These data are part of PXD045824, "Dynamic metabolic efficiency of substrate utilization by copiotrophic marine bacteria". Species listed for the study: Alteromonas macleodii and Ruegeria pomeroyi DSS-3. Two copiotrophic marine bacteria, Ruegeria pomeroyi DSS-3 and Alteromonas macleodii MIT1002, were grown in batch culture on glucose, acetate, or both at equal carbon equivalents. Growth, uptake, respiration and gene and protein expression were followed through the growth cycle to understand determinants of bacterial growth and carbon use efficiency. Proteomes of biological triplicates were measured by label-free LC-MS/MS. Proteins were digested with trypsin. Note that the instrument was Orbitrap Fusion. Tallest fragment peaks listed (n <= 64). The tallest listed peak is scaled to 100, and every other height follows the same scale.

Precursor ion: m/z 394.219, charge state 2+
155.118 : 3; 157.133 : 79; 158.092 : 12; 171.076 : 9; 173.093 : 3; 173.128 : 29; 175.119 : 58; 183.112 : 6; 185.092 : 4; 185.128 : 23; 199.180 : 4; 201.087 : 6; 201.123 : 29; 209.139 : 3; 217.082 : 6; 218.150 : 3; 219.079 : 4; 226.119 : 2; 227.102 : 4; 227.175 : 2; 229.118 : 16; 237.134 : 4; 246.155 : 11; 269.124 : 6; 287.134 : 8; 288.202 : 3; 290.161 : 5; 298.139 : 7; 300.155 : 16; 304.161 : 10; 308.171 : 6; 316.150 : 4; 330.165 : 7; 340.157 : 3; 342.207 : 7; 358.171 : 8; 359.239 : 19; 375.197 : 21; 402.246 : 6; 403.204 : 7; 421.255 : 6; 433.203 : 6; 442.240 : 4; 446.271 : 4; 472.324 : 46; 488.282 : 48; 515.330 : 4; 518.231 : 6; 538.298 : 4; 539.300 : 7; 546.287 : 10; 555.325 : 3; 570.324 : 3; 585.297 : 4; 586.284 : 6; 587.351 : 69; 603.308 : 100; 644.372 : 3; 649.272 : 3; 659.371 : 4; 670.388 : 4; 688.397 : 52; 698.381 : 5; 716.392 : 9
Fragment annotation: y1+ = 175.119; y2+ = 304.161; y3+ = 375.197; y4+ = 488.282; y5+ = 603.308; y6+ = 716.392; b2+ = 185.128; b3+ = 300.155; y1-NH3+ = 158.092; y2-NH3+ = 287.134; y3-NH3+ = 358.171; y5-H2O+ = 585.297; y5-NH3+ = 586.284; y6-H2O+ = 698.381; a2+ = 157.133; internal AE-CO = 173.093; internal AE = 201.087; internal LD-CO = 201.123; internal LD = 229.118
Peptide call: ALDLAER 65%; else AIDLAER 35%
Mass alone cannot separate the I and L versions.